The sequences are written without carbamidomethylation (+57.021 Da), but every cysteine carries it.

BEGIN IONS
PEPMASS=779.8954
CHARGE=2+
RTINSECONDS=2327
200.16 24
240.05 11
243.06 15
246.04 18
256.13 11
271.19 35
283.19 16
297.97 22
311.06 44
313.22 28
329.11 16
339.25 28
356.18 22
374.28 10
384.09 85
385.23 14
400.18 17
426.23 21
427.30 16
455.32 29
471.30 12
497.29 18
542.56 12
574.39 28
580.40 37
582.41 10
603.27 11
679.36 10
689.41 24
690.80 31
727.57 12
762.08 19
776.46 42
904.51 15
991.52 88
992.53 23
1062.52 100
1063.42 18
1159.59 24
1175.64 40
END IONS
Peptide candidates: {"GAAALIASQSDEAQAR": "confident"}
Mods: none | Chemical formula: C63H107N21O25 | Mass error: +1.0 ppm | Bond coverage: 10 of 15 | Measured neutral mass: 1557.776 Da | Stretches of unproven order: G1-A3, E12-A13, Q14-R16
Assigned peaks:
  200.16 b3
  271.19 b4
  356.18 a5 or y3-H2O
  374.28 y3
  384.09 b5
  385.23 b5 13C
  497.29 b6
  574.39 y5
  689.41 y6
  776.46 y7
  904.51 y8
  991.52 y9
  992.53 y9 13C
  1062.52 y10
  1063.42 y10 13C
  1175.64 y11

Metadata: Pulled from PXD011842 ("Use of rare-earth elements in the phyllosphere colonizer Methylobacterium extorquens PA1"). The material is from Methylorubrum extorquens PA1. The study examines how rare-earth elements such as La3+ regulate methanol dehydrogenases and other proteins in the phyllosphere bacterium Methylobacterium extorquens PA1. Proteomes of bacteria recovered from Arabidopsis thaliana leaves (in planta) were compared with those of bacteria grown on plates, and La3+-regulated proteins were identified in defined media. Recorded for this sample: strain: PA1; material: bacterial cells. Digestion of the proteins employed trypsin. Instrument: Orbitrap Fusion, HCD. Fragment m/z values are accurate only to about 0.5.